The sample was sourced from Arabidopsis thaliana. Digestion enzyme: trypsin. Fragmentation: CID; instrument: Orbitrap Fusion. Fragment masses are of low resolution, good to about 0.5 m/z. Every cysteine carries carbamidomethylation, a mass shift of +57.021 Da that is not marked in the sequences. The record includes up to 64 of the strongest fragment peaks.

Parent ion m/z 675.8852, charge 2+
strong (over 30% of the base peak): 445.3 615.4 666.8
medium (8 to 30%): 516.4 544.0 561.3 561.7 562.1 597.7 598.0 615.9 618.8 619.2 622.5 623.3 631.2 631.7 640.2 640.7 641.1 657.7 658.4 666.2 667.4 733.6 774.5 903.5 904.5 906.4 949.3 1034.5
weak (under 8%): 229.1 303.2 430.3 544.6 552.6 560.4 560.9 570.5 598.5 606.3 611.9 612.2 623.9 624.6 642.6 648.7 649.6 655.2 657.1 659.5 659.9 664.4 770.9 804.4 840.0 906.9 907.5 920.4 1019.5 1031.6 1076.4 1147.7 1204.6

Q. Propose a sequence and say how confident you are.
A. GVYKETIDIGKK [secure, 99%]

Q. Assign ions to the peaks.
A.
- y4, 445.3
- y7, 774.5
- y8, 903.5
- y9, 1031.6
- y9++, 516.4
- y10++, 597.7
- b8, 906.4
- b9, 1019.5
- b10, 1076.4
- b11, 1204.6
- b4-H2O, 430.3
- p-H2O++, 666.8
- y8 M+1, 904.5

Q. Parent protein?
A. Pectinesterase/pectinesterase inhibitor 18 (PME18, Q1JPL7), residues 282 to 293 (shared; other genes: 3).

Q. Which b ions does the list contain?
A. b8, b9, b10 and b11.